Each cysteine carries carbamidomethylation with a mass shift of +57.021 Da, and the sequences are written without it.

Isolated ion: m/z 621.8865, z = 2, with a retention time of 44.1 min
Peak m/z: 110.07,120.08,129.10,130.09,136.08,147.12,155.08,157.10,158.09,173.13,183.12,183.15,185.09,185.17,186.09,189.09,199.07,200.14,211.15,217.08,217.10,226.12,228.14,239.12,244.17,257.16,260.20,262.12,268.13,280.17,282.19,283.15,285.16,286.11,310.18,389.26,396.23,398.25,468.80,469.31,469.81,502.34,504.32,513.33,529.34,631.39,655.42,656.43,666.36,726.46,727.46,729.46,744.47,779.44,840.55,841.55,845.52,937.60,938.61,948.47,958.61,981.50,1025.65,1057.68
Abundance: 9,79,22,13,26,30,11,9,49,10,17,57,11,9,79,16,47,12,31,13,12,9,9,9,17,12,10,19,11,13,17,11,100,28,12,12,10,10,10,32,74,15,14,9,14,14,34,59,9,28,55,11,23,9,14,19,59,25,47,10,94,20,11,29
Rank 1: NAVLTLELGGKK 99%
Mods: none | Elemental formula: C55H99N15O17 | Calculated mass: 1241.7343 Da | Mass error: +19.4 ppm | Backbone bonds with an ion: 8 of 11 | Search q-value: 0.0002 | Protein: Large ribosomal subunit protein bL25 (ctc, A0A1D2L6R4) | Position in protein: 58-69 | Order not fixed by the main ion series: N1-A2, G9-K11
Ion assignments:
147.12 → y1
389.26 → y4
502.34 → y5
631.39 → y6
744.47 → y7
845.52 → y8
958.61 → y9
1057.68 → y10
529.34 → y10^2
186.09 → b2
285.16 → b3
398.25 → b4
129.10 → y1-H2O
130.09 → y1-NH3
726.46 → y7-H2O
268.13 → b3-NH3
158.09 → a2
257.16 → a3
228.14 → LGG internal

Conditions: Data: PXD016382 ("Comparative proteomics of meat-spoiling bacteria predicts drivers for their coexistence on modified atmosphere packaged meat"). Conditions of this sample: material: bacterial cells; medium: meat simulation medium; time: exponential growth phase. Proteolysis was carried out with trypsin. Acquired on Q Exactive HF-X with HCD.